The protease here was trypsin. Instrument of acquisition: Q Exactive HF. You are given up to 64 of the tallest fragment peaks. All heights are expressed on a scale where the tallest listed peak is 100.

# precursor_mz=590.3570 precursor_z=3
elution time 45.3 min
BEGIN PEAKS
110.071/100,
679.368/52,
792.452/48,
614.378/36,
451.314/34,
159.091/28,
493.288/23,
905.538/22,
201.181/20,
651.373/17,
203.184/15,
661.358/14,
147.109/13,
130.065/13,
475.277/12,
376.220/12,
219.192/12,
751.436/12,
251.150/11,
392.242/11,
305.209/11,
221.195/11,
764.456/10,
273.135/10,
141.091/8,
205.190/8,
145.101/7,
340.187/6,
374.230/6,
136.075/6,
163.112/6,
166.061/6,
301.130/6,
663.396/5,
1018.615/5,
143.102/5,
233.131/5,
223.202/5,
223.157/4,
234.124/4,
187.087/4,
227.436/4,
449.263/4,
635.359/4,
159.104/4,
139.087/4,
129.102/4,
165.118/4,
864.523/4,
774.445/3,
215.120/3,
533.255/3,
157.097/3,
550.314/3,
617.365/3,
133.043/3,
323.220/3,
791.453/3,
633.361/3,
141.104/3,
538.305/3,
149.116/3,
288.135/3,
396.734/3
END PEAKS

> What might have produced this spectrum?
[+304.2054]-STWLILHYK[+304.2054]
Confidence in the match: near certain, 99%

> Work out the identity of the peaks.
imm(H) 110.071
imm(Y) 136.075
imm(W) 159.091
internal LH 251.150
internal HY-CO 273.135
internal TW 288.135
internal HY 301.130
cleaved tag 305.209
y3²⁺ 376.220
b1 392.242
y1 451.314
b2-H2O 475.277
b2 493.288
y2 614.378
a3 651.373
b3-H2O 661.358
b3 679.368
y3 751.436
a4 764.456
b4-H2O 774.445
b4 792.452
y4 864.523
b5 905.538
b6 1018.615

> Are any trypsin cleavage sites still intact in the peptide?
It has none.

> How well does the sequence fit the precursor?
By calculation the m/z is 590.3572, which means an error of -0.3 ppm.